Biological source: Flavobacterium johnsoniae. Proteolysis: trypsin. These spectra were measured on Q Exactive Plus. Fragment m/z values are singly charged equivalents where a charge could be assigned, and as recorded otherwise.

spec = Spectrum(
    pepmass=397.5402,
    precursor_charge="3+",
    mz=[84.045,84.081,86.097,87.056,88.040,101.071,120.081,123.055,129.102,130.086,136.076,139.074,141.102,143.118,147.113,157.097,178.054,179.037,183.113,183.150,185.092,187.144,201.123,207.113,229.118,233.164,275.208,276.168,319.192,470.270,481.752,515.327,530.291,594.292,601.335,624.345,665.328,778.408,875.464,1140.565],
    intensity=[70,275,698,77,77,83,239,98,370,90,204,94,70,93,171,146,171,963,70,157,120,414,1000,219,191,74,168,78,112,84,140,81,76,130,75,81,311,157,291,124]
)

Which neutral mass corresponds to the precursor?
M = (m/z − 1.00728) × 3 = 1189.599 Da.

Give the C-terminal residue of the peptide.
K (lysine).

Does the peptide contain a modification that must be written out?
Yes. What should be reported: oxidation on M8.

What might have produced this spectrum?
DLSPLAGM(+15.99)DKK
Confidence: almost certain

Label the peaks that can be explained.
147.113 [y1], 275.208 [y2], 594.292 [y5], 665.328 [y6], 778.408 [y7], 875.464 [y8], 481.752 [y9++], 229.118 [b2], 129.102 [y1-H2O], 130.086 [y1-NH3], 530.291 [y5-CH4SO], 88.040 [a1], 201.123 [a2], 157.097 [internal SP-CO], 185.092 [internal SP], 84.081 [imm K-NH3], 86.097 [imm L/I]

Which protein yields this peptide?
Small ribosomal subunit protein uS3 (rpsC, A5FMZ4), residues 211 to 221.